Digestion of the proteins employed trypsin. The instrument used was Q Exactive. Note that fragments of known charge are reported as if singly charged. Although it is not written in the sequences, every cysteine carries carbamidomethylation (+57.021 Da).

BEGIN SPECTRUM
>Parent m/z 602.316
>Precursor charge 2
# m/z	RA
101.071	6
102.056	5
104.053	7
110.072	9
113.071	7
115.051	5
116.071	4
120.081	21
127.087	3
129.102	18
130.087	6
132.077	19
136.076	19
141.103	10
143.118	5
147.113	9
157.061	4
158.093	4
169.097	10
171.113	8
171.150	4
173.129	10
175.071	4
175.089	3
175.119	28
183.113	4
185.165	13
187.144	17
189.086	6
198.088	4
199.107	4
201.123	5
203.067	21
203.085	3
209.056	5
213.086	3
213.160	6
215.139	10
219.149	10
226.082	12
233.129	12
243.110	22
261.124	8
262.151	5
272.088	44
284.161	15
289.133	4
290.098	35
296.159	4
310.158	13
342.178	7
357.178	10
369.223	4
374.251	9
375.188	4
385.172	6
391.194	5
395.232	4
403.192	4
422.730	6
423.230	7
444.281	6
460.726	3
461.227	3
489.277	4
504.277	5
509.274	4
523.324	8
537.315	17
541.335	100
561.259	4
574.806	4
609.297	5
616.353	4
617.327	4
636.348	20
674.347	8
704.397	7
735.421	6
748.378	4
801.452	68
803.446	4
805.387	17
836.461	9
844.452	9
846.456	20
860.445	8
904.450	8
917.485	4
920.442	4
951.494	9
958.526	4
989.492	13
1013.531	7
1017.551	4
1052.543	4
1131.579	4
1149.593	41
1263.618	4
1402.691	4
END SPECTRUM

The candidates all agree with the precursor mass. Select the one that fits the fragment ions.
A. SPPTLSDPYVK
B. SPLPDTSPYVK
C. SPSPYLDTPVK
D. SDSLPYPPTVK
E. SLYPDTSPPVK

D - SDSLPYPPTVK.

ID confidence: 99%
What each peak is: y1-18 129.10, y1-17 130.09, Y immonium 136.08, y1 147.11, a2 175.07, b2 203.07, b3-18 272.09, b3 290.10, internal PPT 296.16, b4-18 385.17, internal PPTV 395.23, y4 444.28, y5-18 523.32, y5 541.34, y6 704.40, y7 801.45